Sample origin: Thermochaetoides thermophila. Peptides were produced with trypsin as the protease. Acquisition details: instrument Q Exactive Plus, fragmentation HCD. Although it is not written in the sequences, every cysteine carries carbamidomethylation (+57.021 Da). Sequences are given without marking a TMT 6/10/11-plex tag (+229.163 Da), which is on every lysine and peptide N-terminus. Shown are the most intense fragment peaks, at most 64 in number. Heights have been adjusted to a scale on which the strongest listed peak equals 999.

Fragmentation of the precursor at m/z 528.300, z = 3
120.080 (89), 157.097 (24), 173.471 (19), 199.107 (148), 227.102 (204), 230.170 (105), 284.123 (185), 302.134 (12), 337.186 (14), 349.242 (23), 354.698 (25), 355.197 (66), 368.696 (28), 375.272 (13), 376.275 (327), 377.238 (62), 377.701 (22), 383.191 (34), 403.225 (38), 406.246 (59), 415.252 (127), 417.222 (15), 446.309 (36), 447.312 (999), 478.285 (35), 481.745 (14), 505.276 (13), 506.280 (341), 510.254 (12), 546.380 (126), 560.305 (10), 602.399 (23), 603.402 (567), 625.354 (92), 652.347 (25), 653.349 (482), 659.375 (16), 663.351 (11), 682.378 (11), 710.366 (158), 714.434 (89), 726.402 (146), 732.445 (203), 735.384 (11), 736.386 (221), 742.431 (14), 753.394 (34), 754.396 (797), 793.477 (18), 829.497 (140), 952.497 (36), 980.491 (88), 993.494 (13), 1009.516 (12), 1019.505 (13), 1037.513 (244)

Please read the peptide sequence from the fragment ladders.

Charge 3+ and m/z 528.300 put the neutral mass of the precursor at 1581.878 Da.

y series, reading in from the C-terminus, initial value water plus a proton (19.018):
y1 376.275: +357.257 = K(+229.16)
y2 447.312: +71.037 = A
y3 546.380: +99.068 = V
y4 603.402: +57.022 = G
y5 732.445: +129.043 = E
y6 829.497: +97.052 = P
Last y ion to whole peptide (MH+): 753.39 = a gap, not read here

b series from the N-terminal end, starting value H+ (1.007):
b1 377.238: +376.231 = F with the terminal +229.16
b2 506.280: +129.042 = E
b3 653.349: +147.069 = F
b4 754.396: +101.047 = T
b6 980.491: +226.095 = a gap (could be E + P, in either order)
b7 1037.513: +57.022 = G
From: last b ion; to: whole peptide (MH+ - H2O); difference: 527.36 = a gap, not read here

The peptide that matches is FEFTPEGVAK, with a calculated mass of 1581.881 Da.

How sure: high
Explained peaks:
| m/z | ion |
|---|---|
| 120.080 | immonium F |
| 157.097 | GV internal |
| 199.107 | TP internal |
| 227.102 | PE internal |
| 230.170 | intact tag |
| 284.123 | PEG internal |
| 349.242 | a1 |
| 376.275 | y1 |
| 377.238 | b1 |
| 383.191 | PEGV internal |
| 406.246 | y6-18^2 |
| 415.252 | y6^2 |
| 447.312 | y2 |
| 478.285 | a2 |
| 506.280 | b2 |
| 546.380 | y3 |
| 603.402 | y4 |
| 625.354 | a3 |
| 653.349 | b3 |
| 714.434 | y5-18 |
| 726.402 | a4 |
| 732.445 | y5 |
| 736.386 | b4-18 |
| 754.396 | b4 |
| 829.497 | y6 |
| 952.497 | a6 |
| 980.491 | b6 |
| 1009.516 | a7 |
| 1019.505 | b7-18 |
| 1037.513 | b7 |